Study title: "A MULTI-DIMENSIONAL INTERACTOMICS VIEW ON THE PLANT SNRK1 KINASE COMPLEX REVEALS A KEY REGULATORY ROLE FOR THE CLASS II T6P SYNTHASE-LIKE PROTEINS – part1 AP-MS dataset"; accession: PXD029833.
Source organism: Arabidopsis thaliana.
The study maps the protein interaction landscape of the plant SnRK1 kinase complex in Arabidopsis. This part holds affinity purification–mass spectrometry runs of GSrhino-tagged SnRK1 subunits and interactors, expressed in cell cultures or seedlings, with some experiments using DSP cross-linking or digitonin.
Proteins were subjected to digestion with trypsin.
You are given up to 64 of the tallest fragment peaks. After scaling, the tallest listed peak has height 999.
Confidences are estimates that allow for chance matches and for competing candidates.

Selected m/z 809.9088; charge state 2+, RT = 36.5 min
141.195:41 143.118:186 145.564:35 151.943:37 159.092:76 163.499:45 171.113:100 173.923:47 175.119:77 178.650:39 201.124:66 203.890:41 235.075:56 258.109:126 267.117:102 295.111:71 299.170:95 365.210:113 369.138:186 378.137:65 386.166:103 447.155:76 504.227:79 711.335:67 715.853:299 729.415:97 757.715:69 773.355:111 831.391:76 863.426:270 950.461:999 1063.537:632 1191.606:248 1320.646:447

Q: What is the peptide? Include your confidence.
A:
1. AVQEQLSSEMEVLR, near certain, 99%

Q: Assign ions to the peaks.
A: 143.12 [a2], 171.11 [b2], 175.12 [y1], 201.12 [LS internal], 258.11 [QE internal], 299.17 [b3], 386.17 [QEQ internal], 715.85 [y12-H2O^2], 863.43 [y7], 950.46 [y8], 1063.54 [y9], 1191.61 [y10], 1320.65 [y11]